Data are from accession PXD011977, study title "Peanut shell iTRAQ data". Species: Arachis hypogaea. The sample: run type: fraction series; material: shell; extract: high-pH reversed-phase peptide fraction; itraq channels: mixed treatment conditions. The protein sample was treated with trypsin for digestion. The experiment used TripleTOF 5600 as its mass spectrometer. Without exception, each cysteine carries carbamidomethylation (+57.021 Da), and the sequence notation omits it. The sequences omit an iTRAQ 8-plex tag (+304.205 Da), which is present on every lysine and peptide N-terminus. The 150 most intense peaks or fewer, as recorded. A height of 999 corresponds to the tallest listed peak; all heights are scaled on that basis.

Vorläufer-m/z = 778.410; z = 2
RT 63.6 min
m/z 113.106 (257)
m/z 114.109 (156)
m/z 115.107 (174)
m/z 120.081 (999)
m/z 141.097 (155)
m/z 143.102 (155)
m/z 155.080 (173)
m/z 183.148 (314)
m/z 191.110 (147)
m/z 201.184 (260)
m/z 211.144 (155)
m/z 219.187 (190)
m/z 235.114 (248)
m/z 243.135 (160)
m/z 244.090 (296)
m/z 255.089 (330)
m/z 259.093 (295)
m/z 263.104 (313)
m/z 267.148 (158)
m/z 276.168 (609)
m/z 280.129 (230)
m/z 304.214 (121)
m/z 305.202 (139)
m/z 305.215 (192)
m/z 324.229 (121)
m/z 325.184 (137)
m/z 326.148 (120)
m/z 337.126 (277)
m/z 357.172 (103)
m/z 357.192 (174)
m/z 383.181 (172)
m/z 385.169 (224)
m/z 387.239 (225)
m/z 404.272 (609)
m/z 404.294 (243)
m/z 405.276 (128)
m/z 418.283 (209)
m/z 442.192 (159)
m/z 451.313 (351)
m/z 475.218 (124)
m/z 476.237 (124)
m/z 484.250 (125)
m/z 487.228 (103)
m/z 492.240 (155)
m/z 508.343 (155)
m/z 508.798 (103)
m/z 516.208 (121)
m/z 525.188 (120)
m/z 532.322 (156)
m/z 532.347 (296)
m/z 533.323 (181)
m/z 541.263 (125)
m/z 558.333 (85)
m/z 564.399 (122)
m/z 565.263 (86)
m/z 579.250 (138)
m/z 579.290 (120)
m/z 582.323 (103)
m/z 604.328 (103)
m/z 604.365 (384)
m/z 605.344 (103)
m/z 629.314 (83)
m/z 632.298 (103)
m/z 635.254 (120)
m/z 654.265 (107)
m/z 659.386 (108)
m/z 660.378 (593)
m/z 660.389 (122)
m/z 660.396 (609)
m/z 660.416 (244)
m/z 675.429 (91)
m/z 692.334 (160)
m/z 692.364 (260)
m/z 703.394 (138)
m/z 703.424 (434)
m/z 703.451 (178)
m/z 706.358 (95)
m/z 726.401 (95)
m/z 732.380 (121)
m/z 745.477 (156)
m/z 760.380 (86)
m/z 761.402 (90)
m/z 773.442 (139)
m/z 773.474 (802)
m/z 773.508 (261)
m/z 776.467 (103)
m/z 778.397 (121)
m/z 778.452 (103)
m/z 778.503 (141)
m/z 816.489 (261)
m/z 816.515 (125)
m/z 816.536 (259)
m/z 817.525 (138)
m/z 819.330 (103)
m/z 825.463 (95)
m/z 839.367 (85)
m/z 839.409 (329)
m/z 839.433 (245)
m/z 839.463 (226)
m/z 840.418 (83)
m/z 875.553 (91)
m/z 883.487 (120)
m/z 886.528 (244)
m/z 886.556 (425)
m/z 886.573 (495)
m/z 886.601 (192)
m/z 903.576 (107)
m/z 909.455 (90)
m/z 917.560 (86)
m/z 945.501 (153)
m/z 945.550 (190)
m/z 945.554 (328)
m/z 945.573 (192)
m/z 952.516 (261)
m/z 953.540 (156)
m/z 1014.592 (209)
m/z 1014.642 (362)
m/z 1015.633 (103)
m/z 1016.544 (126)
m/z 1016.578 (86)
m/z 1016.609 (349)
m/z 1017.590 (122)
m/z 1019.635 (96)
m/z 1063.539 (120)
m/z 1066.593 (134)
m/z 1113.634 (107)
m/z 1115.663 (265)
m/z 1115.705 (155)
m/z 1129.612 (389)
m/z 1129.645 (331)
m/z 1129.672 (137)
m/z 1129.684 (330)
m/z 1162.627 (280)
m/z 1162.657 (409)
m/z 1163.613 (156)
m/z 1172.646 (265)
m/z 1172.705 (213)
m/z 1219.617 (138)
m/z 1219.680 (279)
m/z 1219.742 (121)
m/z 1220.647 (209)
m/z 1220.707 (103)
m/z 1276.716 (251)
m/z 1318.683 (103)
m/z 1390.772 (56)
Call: VQQLLQDFFN 99%
Matched intensity: 16%
Backbone bonds with an ion: 7 of 9
Neutral mass: 1554.805 Da
Residues whose order the peaks leave open: V1-Q2, F9-N10
Peaks accounted for: y2 at 280.129, b2 at 532.347, b3 at 660.396, b4 at 773.474, b5 at 886.573, b6 at 1014.642, b7 at 1129.645, b8 at 1276.716, y2-17 at 263.104, y4-17 at 525.188, whole tag at 305.215, tag reporter at 113.106, tag reporter at 114.109, tag reporter at 115.107